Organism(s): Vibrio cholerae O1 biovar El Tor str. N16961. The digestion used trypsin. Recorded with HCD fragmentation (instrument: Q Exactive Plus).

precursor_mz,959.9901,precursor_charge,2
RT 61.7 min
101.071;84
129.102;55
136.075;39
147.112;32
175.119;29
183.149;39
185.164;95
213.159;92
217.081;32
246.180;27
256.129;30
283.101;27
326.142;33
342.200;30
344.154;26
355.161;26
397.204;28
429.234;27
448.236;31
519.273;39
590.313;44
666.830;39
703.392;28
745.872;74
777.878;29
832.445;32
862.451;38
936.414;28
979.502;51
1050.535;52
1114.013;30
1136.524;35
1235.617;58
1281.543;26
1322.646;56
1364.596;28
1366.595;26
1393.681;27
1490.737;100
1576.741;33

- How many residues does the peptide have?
  A total of 19 residues.

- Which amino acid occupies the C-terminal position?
  Lysine, symbol K.

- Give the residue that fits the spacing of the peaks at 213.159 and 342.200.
  A gap of 129.041 fits glutamate (E), residue mass 129.043.

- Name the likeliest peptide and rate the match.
  IVESPASGQAFELAASDVK
ID confidence: very strong
Lower-ranked matches: none in contention

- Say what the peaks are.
  101.071: immonium Q; 129.102: y1-H2O; 147.112: y1; 185.164: a2; 213.159: b2; 217.081: internal ES; 246.180: y2; 256.129: internal SPA; 342.200: b3; 344.154: internal ASGQ; 429.234: b4; 448.236: y4; 519.273: y5; 590.313: y6; 703.392: y7; 745.872: y15++; 979.502: y9; 1050.535: y10; 1235.617: y12; 1322.646: y13; 1393.681: y14; 1490.737: y15

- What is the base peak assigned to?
  The peak at m/z 1490.737 belongs to y15, i.e. the last 15 residues (PASGQAFELAASDVK), charge 1+.